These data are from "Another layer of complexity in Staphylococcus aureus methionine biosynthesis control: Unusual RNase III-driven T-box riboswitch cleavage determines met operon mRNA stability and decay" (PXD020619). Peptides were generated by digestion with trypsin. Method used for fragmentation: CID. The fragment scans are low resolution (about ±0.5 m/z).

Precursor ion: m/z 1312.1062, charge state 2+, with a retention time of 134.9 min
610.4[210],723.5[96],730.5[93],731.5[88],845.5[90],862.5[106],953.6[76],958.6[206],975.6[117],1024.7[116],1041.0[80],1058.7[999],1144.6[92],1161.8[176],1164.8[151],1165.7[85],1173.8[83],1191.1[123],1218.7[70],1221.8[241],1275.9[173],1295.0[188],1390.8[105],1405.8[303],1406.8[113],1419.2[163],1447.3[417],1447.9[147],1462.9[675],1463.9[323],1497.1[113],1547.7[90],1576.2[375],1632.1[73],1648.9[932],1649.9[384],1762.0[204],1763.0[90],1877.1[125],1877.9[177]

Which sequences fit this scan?
1. IEGNFWDIGEGPSGPNTEIFYDR[+10.0083]: 0.99

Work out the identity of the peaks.
* 610.4 = y4
* 723.5 = y5
* 730.5 = b6-NH3
* 845.5 = b7-NH3
* 862.5 = b7
* 953.6 = y7
* 958.6 = b8-NH3
* 975.6 = b8
* 1144.6 = b10-NH3
* 1161.8 = b10
* 1164.8 = y9
* 1165.7 = y9 isotope
* 1191.1 = y21 2+
* 1218.7 = b11
* 1221.8 = y10
* 1405.8 = y12
* 1406.8 = y12 isotope
* 1462.9 = y13
* 1463.9 = y13 isotope
* 1648.9 = y15
* 1649.9 = y15 isotope
* 1762.0 = y16
* 1763.0 = y16 isotope
* 1877.1 = y17
* 1877.9 = y17 isotope

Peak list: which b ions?
b7, b8, b10 and b11.

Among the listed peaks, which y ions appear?
y4, y5, y7, y9, y10, y12, y13, y15, y16, y17 and y21.

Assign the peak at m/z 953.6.
The ion y7 gives the peak at m/z 953.6; it corresponds to the last 7 residues (TEIFYDR), charge 1+.